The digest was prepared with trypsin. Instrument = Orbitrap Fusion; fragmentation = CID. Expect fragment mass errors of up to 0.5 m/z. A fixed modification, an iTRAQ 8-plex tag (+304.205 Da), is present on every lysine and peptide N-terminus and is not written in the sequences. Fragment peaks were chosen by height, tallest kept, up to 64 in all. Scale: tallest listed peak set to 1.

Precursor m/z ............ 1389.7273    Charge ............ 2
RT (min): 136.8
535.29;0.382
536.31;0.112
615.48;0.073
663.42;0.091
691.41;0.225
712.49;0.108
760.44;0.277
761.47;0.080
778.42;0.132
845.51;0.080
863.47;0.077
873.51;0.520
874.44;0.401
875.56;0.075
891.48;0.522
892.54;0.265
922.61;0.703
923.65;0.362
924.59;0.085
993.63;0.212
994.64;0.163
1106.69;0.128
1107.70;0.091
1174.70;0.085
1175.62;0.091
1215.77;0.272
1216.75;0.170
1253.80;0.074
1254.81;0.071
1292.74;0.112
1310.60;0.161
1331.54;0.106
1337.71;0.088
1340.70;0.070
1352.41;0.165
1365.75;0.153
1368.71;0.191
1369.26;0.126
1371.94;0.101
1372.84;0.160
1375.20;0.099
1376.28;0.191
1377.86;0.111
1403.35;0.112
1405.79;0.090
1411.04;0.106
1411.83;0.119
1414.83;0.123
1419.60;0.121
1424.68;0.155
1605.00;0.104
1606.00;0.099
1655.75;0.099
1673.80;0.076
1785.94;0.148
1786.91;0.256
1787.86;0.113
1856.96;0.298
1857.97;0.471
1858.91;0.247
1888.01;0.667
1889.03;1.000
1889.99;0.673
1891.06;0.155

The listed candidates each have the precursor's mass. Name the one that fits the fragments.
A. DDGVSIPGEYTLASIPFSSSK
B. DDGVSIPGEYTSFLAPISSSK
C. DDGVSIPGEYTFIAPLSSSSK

(B)
Matched b and y ion counts: 10 for A, 16 for B and 10 for C.

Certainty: high, 99%
Fragment matches: b2 = 535.29 | b2 isotope = 536.31 | a4 = 663.42 | b4 = 691.41 | y4 = 712.49 | b5-H2O = 760.44 | b5-H2O isotope = 761.47 | b5 = 778.42 | a6 = 863.47 | b6-H2O = 873.51 | b6 = 891.48 | b6 isotope = 892.54 | y6 = 922.61 | y6 isotope = 923.65 | y7 = 993.63 | y7 isotope = 994.64 | y8 = 1106.69 | y8 isotope = 1107.70 | b9 = 1174.70 | y9 = 1253.80 | y9 isotope = 1254.81 | b10 = 1337.71 | y10 = 1340.70 | y12 = 1605.00 | y12 isotope = 1606.00 | b14 = 1785.94 | b15 = 1856.96 | y15 = 1888.01